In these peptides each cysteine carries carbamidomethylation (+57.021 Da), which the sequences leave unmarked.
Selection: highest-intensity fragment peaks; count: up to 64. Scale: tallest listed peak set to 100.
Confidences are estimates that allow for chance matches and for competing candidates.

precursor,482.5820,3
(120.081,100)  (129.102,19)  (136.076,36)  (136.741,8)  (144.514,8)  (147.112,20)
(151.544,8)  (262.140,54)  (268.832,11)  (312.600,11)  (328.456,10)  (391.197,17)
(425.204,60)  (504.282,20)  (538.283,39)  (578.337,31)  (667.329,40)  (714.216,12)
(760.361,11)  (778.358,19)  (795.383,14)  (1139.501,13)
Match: FKDIFQELYDK (high)
Elemental formula: C69H100N14O20
Calculated mass: 1444.7238 Da
Mass error: +0.2 ppm
Intensity explained: 78%
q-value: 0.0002
Observed mass: 1444.724 Da
Assignments: 147.112 -> y1, 262.140 -> y2, 425.204 -> y3, 538.283 -> y4, 667.329 -> y5, 795.383 -> y6, 391.197 -> b3, 504.282 -> b4, 129.102 -> y1-H2O, 778.358 -> y6-NH3, 120.081 -> F immonium, 136.076 -> Y immonium

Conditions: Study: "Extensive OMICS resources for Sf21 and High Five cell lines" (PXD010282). The study covers Spodoptera frugiperda and Trichoplusia ni. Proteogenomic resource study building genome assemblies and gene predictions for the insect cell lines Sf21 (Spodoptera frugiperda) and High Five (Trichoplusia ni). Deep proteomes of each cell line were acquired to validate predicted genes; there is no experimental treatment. Recorded for this sample: strain: High Five; material: cells; extract: tryptic peptides, high pH reversed-phase prefractionated; method: MaxQuant Andromeda peak list, HCD FTMS. Enzyme used for proteolysis: trypsin. Note that fragments of known charge are reported as if singly charged.